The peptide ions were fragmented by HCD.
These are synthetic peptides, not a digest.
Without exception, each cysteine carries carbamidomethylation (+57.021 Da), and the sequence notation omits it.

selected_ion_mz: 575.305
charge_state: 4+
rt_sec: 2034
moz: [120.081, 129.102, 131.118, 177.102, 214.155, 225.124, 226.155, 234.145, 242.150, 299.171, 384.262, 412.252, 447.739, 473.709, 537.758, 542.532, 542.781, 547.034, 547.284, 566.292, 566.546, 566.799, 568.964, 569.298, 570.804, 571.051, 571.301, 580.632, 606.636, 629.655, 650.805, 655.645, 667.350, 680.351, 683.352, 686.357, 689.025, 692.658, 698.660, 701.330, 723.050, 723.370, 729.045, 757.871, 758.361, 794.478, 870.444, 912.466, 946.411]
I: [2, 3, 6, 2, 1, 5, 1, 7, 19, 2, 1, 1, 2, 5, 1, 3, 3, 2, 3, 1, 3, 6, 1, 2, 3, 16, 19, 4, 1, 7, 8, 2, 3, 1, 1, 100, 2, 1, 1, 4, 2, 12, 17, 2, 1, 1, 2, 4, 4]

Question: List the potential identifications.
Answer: LQGIFPKITPEKPAEEGNDSK
Chance of being right: 0.99
Other candidates: nothing close

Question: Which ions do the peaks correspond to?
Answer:
ion	m/z
immonium F	120.081
y_1-H2O	129.102
a_2	214.155
b_2-NH3	225.124
PK internal	226.155
y_2	234.145
b_2	242.150
b_3	299.171
a_4	384.262
b_4	412.252
y_9++	473.709
y_10++	537.758
y_20++++	547.034
y_20++++ iso1	547.284
prec-H2O++++	570.804
prec-NH3++++	571.051
prec-NH3++++ iso1	571.301
y_16+++	580.632
y_17+++	629.655
y_12++	650.805
y_18+++	667.350
y_19+++	686.357
b_19+++	689.025
y_13++	701.330
y_20+++	729.045
y_14++	757.871
y_16++	870.444
y_9	946.411